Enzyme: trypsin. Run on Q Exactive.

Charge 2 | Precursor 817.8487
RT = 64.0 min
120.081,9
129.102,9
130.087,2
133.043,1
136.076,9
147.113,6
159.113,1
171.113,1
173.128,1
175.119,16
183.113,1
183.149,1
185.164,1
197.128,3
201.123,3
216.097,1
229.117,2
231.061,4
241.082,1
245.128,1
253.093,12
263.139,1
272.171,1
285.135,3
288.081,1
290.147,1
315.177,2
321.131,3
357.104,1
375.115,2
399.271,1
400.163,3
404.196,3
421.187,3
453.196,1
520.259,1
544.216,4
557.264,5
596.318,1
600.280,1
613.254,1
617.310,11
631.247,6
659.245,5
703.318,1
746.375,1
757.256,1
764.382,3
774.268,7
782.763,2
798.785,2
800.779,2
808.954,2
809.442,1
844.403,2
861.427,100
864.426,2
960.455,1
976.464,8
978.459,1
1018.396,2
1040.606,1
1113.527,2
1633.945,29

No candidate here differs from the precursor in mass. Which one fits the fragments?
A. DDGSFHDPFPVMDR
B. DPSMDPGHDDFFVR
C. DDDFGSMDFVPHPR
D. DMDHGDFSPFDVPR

A, i.e. DDGSFHDPFPVMDR. b and y ions that find a matching peak: 16 for A, 1 for B, 3 for C and 2 for D.

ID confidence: high
Annotated peaks: 175.12 -> y1+; 290.15 -> y2+; 421.19 -> y3+; 520.26 -> y4+; 617.31 -> y5+; 764.38 -> y6+; 861.43 -> y7+; 976.46 -> y8+; 1113.53 -> y9+; 557.26 -> y9++; 231.06 -> b2+; 288.08 -> b3+; 375.12 -> b4+; 659.25 -> b6+; 774.27 -> b7+; 1018.40 -> b9+; 600.28 -> y5-NH3+; 746.38 -> y6-H2O+; 844.40 -> y7-NH3+; 357.10 -> b4-H2O+; 631.25 -> a6+; 197.13 -> PV internal; 245.13 -> PF internal; 253.09 -> HD internal; 285.14 -> FH internal; 400.16 -> FHD internal; 120.08 -> imm(F)